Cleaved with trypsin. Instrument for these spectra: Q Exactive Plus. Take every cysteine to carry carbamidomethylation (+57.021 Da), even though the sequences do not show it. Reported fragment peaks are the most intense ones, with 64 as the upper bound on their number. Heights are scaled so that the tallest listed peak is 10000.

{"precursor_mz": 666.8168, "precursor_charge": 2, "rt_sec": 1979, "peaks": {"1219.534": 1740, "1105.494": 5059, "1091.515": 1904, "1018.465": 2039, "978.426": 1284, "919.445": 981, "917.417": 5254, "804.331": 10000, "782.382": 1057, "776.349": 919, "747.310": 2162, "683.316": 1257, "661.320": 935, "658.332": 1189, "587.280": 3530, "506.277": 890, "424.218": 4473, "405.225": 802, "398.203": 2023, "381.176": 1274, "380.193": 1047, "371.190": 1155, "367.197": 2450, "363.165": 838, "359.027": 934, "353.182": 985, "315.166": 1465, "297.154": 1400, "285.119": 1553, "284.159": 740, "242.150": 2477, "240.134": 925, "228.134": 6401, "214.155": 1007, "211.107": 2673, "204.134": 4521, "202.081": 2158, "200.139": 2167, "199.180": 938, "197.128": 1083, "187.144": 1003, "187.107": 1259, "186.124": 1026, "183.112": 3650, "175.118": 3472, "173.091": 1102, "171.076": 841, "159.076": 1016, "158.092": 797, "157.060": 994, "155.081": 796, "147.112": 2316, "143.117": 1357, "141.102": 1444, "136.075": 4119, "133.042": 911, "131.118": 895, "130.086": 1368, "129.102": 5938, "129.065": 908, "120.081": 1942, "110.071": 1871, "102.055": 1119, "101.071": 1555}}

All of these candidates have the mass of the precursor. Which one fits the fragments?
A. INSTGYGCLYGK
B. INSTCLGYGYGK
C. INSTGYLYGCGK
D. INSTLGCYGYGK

Answer: D
How many b and y ions does each candidate match? 9 for A, 11 for B, 8 for C and 13 for D.

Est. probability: 0.99
Marked peaks: y1-H2O = 129.102, y1-NH3 = 130.086, imm(C(cam)) = 133.042, imm(Y) = 136.075, y1 = 147.112, y2-H2O = 186.124, y2-NH3 = 187.107, a2 = 200.139, internal-NS = 202.081, y2 = 204.134, b2-NH3 = 211.107, b2 = 228.134, b3-H2O = 297.154, b3 = 315.166, y3 = 367.197, b4-H2O = 398.203, y4 = 424.218, y5 = 587.280, y6 = 747.310, y7 = 804.331, y8 = 917.417, y9 = 1018.465, y10 = 1105.494, y11 = 1219.534